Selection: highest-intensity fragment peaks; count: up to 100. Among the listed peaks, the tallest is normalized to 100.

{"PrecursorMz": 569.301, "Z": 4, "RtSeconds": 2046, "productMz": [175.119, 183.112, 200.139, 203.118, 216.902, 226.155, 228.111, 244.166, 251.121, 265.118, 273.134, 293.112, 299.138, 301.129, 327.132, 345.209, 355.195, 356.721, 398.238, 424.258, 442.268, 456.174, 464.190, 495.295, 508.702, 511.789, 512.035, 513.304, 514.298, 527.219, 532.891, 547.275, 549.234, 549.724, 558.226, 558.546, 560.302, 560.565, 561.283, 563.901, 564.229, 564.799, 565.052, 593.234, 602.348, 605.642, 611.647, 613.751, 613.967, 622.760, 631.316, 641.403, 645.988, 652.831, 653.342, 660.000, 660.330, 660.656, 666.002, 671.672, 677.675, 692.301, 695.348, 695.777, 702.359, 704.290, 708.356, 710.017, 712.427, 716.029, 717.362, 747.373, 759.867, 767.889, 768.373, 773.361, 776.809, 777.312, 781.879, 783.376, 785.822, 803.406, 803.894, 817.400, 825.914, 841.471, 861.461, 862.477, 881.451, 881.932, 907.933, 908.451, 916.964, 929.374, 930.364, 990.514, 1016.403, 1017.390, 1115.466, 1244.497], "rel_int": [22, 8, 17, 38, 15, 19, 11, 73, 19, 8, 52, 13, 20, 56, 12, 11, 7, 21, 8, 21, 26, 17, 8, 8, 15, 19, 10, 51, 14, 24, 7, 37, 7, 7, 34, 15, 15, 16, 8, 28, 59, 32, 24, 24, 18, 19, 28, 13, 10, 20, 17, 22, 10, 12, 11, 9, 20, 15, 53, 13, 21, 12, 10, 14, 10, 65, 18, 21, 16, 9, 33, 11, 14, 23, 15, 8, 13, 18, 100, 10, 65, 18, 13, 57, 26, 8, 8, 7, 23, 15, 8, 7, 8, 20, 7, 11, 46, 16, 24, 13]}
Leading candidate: DDDRIPRPQPAATEAKAPTPK
Conf.: 99%
Elemental formula: C97H160N30O33
Intensity explained: 37%
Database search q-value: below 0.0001
Protein match: La-related protein 4 (Larp4, Q8BWW4)
Location: 451-471
Protein's organism: Mus musculus
Neutral mass: 2273.175 Da
Peak assignments: 226.155 y2-H2O; 244.166 y2; 299.138 b5-H2O 2+; 345.209 y3; 356.721 y7 2+; 398.238 int KAPT; 424.258 y4-H2O; 442.268 y4; 495.295 y5-H2O; 511.789 y19 4+; 512.035 y19 4+ isotope; 513.304 y5; 547.275 b9 2+; 564.799 parent-H2O 4+; 565.052 parent-NH3 4+; 611.647 b17 3+; 631.316 b11 2+; 641.403 y6; 677.675 b19 3+; 708.356 b13-H2O 2+; 710.017 b20 3+; 712.427 y7; 717.362 b13 2+; 773.361 b14-NH3 2+; 781.879 b14 2+; 817.400 b15 2+; 841.471 y8; 881.451 b16 2+; 908.451 b17-NH3 2+; 916.964 b17 2+

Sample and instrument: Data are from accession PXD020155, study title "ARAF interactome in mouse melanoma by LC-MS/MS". The sample was obtained from Mus musculus. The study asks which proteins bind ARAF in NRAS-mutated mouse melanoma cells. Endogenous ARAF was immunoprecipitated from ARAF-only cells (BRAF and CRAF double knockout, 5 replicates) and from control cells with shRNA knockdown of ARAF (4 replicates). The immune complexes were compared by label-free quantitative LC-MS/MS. Experimental condition: strain: NRAS-mutated mouse melanoma cells; material: cultured melanoma cells; medium: HAM F-12 with 10% fetal bovine serum; extract: anti-ARAF immunoprecipitation, on-bead tryptic digest. Digest: trypsin. Data were collected with HCD fragmentation on Q Exactive HF-X.